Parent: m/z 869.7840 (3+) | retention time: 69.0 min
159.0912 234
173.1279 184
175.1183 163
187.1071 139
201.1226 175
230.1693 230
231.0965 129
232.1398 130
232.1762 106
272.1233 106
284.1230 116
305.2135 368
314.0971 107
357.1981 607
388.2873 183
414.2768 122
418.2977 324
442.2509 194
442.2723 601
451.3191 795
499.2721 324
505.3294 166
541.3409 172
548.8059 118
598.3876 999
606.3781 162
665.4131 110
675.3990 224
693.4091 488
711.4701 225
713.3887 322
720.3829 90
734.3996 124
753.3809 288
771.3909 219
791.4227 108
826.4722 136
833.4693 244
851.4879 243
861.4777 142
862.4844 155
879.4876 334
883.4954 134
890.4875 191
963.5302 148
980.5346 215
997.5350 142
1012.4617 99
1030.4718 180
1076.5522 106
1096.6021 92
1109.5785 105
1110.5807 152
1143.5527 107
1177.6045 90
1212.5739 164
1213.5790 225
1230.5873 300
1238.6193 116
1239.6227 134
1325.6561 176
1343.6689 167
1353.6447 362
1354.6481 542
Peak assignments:
451.3191 → y1 +K(+304.21)
598.3876 → y2 +F
711.4701 → y3 +L
418.2977 → b1 +(+304.21)-L
505.3294 → b2 +S
606.3781 → b3 +T
693.4091 → b4 +S
879.4876 → b5 +W
980.5346 → b6 +T
1109.5785 → b7 +E
1238.6193 → b8 +E
1353.6447 → b9 +D
675.3990 → b4-18
861.4777 → b5-18
665.4131 → a4
851.4879 → a5
1325.6561 → a9
159.0912 → imm. W
305.2135 → cleaved tag
862.4844 → b5-18 13C
1239.6227 → b8 13C
1354.6481 → b9 13C
What it could be:
1) (+304.21)-LSTSWTEEDVNDNTLFK(+304.21), probability 0.99
Calculated monoisotopic mass: 2606.3361 Da; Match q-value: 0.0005; Protein: Follistatin (FST, P19883); Protein positions: 61-77; Taxon: Homo sapiens; Residues whose order the peaks leave open: V10-T14

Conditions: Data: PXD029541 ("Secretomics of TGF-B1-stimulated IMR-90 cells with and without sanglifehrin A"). Organism of origin: Homo sapiens. The study asks whether the natural product sanglifehrin A, which targets the collagen chaperone cyclophilin B, reduces collagen secretion by activated myofibroblasts. The secreted proteins of TGF-beta1-stimulated IMR-90 lung fibroblasts, with and without sanglifehrin A, were profiled by TMT-labelled quantitative proteomics. Each run holds a fraction of one multiplexed pool. Recorded for this sample: strain: IMR-90; material: lung fibroblast culture supernatant (secretome); method: TMT multiplexed, Orbitrap Fusion Lumos; extract: tryptic peptides. Enzyme: trypsin.